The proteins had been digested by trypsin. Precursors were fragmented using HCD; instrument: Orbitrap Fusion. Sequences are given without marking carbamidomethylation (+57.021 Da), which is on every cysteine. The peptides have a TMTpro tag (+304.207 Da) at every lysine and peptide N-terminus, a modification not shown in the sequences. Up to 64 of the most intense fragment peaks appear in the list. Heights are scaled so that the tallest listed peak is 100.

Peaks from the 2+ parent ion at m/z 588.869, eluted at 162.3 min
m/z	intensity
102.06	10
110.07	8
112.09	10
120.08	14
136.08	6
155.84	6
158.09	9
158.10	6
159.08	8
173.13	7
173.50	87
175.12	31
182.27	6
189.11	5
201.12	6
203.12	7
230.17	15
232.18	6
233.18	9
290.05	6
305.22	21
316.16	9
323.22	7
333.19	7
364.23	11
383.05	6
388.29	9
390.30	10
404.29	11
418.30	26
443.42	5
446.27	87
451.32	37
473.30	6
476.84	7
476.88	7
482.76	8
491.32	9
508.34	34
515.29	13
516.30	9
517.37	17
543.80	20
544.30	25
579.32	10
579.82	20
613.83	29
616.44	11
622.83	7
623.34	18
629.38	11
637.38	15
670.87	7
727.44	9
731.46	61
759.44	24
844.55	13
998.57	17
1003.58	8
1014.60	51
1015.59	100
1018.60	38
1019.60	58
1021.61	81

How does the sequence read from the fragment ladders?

Precursor at m/z 588.869 and 2+, hence neutral mass 1175.723 Da.

For the y series, read from the C-terminus and start from water plus a proton (19.018):
y1 175.12: +156.10 = R
y3 333.19: +158.07 = perhaps A + S, or G + T (order unknown)
y4 446.27: +113.08 = L/I
y 759.44: +313.17 = an unresolved gap
The last y ion falls 417.29 short of MH+, which corresponds to L/I with the terminal +304.21

b-ion ladder, read starting at the N-terminus, from a single proton (1.007):
b1 418.30: +417.29 = L/I with the terminal +304.21
b2 517.37: +99.07 = V
b3 616.44: +99.07 = V
b4 731.46: +115.02 = perhaps D
b5 844.55: +113.09 = L/I
End of the b ladder to MH+ - H2O: 314.17 = an unresolved gap

From these steps alone: LVV{115.02}L{158.07}R. Each L may be isoleucine.

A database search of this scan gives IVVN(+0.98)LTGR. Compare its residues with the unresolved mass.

The gap of 115.02 is N(+0.98), calculated 115.027.
The gap of 158.07 is TG, calculated 158.069.
Calculated mass 1175.720 Da; observed 1175.723 Da.

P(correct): 0.99
Fragment matches: 112.09 immonium R-NH3, 158.09 y1-NH3, 175.12 y1, 305.22 tag ion, 316.16 y3-NH3, 333.19 y3, 390.30 a1, 418.30 b1, 446.27 y4, 517.37 b2, 616.44 b3, 731.46 b4, 759.44 y7, 844.55 b5